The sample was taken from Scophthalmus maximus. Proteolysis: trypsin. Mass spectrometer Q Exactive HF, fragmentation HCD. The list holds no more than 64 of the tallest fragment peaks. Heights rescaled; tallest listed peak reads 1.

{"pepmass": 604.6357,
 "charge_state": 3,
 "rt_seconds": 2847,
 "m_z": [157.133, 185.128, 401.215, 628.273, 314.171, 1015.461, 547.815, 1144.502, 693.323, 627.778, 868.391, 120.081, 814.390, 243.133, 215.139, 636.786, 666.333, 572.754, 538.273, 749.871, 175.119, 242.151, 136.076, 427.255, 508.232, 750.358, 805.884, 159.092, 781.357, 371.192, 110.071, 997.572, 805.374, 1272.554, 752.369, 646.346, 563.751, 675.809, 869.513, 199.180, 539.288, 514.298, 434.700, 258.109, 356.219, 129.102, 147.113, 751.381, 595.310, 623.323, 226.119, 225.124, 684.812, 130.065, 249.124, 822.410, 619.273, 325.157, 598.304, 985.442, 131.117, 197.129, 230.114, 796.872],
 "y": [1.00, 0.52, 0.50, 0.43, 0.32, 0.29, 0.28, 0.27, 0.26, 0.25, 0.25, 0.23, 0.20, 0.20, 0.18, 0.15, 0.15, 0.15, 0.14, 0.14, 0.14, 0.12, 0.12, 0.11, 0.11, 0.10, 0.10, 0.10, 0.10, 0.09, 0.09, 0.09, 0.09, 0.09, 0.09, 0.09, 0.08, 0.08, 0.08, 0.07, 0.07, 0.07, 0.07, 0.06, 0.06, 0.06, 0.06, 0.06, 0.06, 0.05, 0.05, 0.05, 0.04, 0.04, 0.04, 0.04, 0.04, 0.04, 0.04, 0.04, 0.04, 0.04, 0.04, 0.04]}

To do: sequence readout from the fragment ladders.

The precursor at m/z 604.6357, charge 3+, has a neutral mass of 1810.885 Da.

In the y series, reading runs from the C-terminus and begins at water plus a proton (19.018):
y1 175.119: +156.101 = R
y3 401.215: +226.096 = a gap (could be E + P, in either order)
y4 538.273: +137.058 = H
y5 666.333: +128.060 = Q
y6 781.357: +115.024 = D
y7 868.391: +87.034 = S
y8 1015.461: +147.070 = F
y9 1144.502: +129.041 = E
y10 1272.554: +128.052 = Q
Step from the final y ion to the whole peptide (MH+): 539.34 = an open gap

Starting from a proton (1.007), the b series reads from the N-terminus:
b2 185.128: +184.121 = a gap (could be A + L/I, in either order)
b3 314.171: +129.043 = E
b4 427.255: +113.084 = L/I

Between the cleavages of b 427.255 and y 1272.554, by the precursor mass: 113.09 = L/I

From these steps alone: [gap 184.121]ELLQEFSDQH[gap 226.096]R. L is written for L/I.

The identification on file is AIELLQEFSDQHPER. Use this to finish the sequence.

The gap of 184.121 is AI, calculated 184.121.
The gap of 226.096 is PE, calculated 226.095.
Its calculated mass is 1810.885 Da, and the precursor gives 1810.885.

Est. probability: 0.99
Annotation:
m/z 175.12: y1 +R
m/z 401.22: y3 +PE
m/z 538.27: y4 +H
m/z 666.33: y5 +Q
m/z 781.36: y6 +D
m/z 868.39: y7 +S
m/z 434.70: y7++
m/z 1015.46: y8 +F
m/z 508.23: y8++
m/z 1144.50: y9 +E
m/z 572.75: y9++
m/z 1272.55: y10 +Q
m/z 636.79: y10++
m/z 693.32: y11++ +L
m/z 749.87: y12++ +L
m/z 814.39: y13++ +E
m/z 185.13: b2 +AI
m/z 314.17: b3 +E
m/z 427.26: b4 +L
m/z 325.16: y5-NH3++
m/z 563.75: y9-H2O++
m/z 627.78: y10-H2O++
m/z 628.27: y10-NH3++
m/z 684.81: y11-NH3++
m/z 805.88: y13-NH3++
m/z 157.13: a2
m/z 215.14: internal IE-CO
m/z 225.12: internal IE-H2O
m/z 230.11: internal QE-CO
m/z 242.15: internal LQ
m/z 243.13: internal IE
m/z 258.11: internal QE
m/z 356.22: internal IEL
m/z 371.19: internal LQE
m/z 110.07: H immonium
m/z 120.08: F immonium